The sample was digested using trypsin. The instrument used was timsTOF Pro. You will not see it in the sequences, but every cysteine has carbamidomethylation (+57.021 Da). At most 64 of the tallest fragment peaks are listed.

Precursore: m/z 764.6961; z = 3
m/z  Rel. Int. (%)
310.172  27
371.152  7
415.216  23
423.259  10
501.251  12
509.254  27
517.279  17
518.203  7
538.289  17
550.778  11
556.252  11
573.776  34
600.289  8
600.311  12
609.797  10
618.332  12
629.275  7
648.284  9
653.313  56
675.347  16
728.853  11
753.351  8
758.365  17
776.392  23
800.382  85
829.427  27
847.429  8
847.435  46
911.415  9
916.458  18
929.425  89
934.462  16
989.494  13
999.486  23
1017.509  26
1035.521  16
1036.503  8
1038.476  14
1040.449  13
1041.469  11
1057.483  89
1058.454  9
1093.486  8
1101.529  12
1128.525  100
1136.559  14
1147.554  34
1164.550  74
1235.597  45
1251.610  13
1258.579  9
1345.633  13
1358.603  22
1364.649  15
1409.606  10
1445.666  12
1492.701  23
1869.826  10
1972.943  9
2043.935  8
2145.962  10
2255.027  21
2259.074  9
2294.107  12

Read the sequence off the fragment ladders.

With a charge of 3+, the precursor at m/z 764.6961 amounts to 2291.066 Da as a neutral molecule.

The y series is read from the C-terminus and starts from water plus a proton (19.018):
y2 310.172: +291.154 = a gap that could be K + Y
y3 423.259: +113.087 = L/I
y4 538.289: +115.030 = D
y5 653.313: +115.024 = D
y6 800.382: +147.069 = F
y7 929.425: +129.043 = E
y8 1057.483: +128.058 = Q
y9 1128.525: +71.042 = A
y11 1358.603: +230.078 = a gap that could be E + T
From the final y ion to the whole peptide (MH+): 933.47 = an unresolved gap

b ions, from the N-terminus, starting at a proton (1.007):
b? 517.279: +516.272 = an unresolved gap
b? 618.332: +101.053 = T
b? 675.347: +57.015 = G
b? 776.392: +101.045 = T
b? 847.435: +71.043 = A
b? 934.462: +87.027 = S
b? 1035.521: +101.059 = T
b? 1164.550: +129.029 = E
b? 1235.597: +71.047 = A
b? 1492.701: +257.104 = a gap that could be A + W, or E + Q
b? 1869.826: +377.125 = an unresolved gap
b? 2145.962: +276.136 = a gap that could be L/I + Y
From the final b ion to the whole peptide (MH+ minus water): 128.10 = K

Between the cleavages of b 2145.962 and y 310.172, by the precursor mass: 163.05 = Y

These steps get as far as (516.272 Da)TGTASTEAQEFDDLYK, leaving the gaps open. L = Leu or Ile.

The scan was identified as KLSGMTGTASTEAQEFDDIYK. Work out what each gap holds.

Gap 516.272 -> KLSGM (516.273)
Total: 2291.063 Da calculated, 2291.066 Da from the precursor.

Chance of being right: 99%
What each peak is: 310.172: y2 | 415.216: b9-18(2+) | 423.259: y3 | 509.254: b11-18(2+) | 517.279: b5 | 538.289: y4 | 556.252: y9-17(2+) | 573.776: b12-18(2+) | 600.311: b6-18 | 609.797: b13-17(2+) | 618.332: b6 | 629.275: y10(2+) | 653.313: y5 | 675.347: b7 | 776.392: b8 | 800.382: y6 | 829.427: b9-18 | 847.435: b9 | 911.415: y7-18 | 916.458: b10-18 | 929.425: y7 | 934.462: b10 | 1017.509: b11-18 | 1035.521: b11 | 1040.449: y8-17 | 1057.483: y8 | 1128.525: y9 | 1136.559: a12 | 1164.550: b12 | 1235.597: b13 | 1345.633: b14-18 | 1358.603: y11 | 1445.666: y12 | 1492.701: b15 | 1869.826: b18 | 2145.962: b20